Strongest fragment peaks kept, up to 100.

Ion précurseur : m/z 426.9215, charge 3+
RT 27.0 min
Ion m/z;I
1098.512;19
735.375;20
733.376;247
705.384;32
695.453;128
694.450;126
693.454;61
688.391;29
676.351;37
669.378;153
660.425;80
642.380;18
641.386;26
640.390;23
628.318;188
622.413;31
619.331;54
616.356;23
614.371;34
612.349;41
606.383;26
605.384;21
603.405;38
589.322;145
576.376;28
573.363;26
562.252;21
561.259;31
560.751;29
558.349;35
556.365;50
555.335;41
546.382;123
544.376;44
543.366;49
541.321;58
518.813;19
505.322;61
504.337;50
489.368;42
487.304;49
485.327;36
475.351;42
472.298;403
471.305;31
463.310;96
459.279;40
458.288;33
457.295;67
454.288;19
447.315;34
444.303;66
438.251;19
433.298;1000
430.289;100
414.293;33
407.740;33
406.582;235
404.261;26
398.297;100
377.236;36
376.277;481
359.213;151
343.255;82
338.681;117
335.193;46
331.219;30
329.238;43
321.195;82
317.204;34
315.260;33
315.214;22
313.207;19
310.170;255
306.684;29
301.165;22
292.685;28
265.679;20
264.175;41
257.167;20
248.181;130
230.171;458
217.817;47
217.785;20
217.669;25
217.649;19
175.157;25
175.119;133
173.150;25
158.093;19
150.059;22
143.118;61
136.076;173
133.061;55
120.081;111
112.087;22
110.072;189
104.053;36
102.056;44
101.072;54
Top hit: [TMT6plex]-ELM[Oxidation]GGIGK[TMT6plex] [high, 99%]
Mods: a TMT 6/10/11-plex tag on the N-terminus, oxidation on M3 and a TMT 6/10/11-plex tag on K8
Molecular formula: C50[13C]8H101N11[15N]2O16S
Matched intensity: 44%
Protein: Reactive oxygen species modulator 1 (Romo1, A6KI91)
Protein positions: 51-58
Observed mass: 1277.743 Da
Order not fixed by the main ion series: none
Interpreted peaks: 102.056 Imm-E | 104.053 Imm-M | 230.171 tag ion | 331.219 a1 | 359.213 b1 | 376.277 y1 | 433.298 y2 | 444.303 a2 | 454.288 b2-H2O | 472.298 b2 | 546.382 y3 | 555.335 b3-CH4SO | 603.405 y4 | 619.331 b3 | 660.425 y5 | 669.378 b5-CH4SO | 676.351 b4 | 705.384 a5 | 733.376 b5

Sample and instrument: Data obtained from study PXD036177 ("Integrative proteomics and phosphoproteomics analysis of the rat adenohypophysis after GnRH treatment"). Origin (species): Rattus norvegicus. The sample: material: adenohypophysis; multiplexed conditions: negative control and GnRH (gonadorelin) treated. Cleaved with trypsin. Fragmentation by HCD; spectra measured on Q Exactive HF.